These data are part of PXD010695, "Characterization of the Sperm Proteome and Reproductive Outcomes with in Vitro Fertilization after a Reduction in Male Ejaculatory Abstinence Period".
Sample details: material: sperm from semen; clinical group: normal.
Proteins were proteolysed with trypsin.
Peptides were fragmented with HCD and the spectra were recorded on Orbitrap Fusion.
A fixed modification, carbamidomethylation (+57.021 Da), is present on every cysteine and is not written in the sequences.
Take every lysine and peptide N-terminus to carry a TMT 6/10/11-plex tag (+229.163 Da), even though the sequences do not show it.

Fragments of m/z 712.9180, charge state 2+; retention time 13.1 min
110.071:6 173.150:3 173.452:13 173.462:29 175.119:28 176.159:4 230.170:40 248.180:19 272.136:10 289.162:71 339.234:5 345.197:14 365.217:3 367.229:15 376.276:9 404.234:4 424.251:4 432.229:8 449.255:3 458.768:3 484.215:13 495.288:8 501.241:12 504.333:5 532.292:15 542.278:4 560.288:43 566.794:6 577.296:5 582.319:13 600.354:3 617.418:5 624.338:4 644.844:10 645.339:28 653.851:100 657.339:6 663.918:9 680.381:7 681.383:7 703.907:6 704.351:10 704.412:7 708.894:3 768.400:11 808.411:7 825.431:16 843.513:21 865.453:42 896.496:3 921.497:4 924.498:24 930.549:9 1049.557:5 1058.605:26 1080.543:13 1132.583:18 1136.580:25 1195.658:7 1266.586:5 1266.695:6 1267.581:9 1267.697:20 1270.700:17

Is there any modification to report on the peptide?
No, none to report.

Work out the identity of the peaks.
m/z 376.28: y1 +K
m/z 504.33: y2 +Q
m/z 617.42: y3 +L
m/z 843.51: y5 +PE
m/z 930.55: y6 +S
m/z 1058.61: y8 +GA
m/z 367.23: b1 +H
m/z 424.25: b2 +G
m/z 495.29: b3 +A
m/z 582.32: b4 +S
m/z 808.41: b6 +PE
m/z 921.50: b7 +L
m/z 1049.56: b8 +Q
m/z 365.22: y4-NH3²⁺
m/z 339.23: a1
m/z 703.91: precursor-H2O²⁺
m/z 110.07: imm(H)
m/z 230.17: tag ion
m/z 704.41: precursor-H2O²⁺ 13C

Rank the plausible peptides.
- HGASPELQK (99%)

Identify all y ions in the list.
y1, y2, y3, y5, y6 and y8.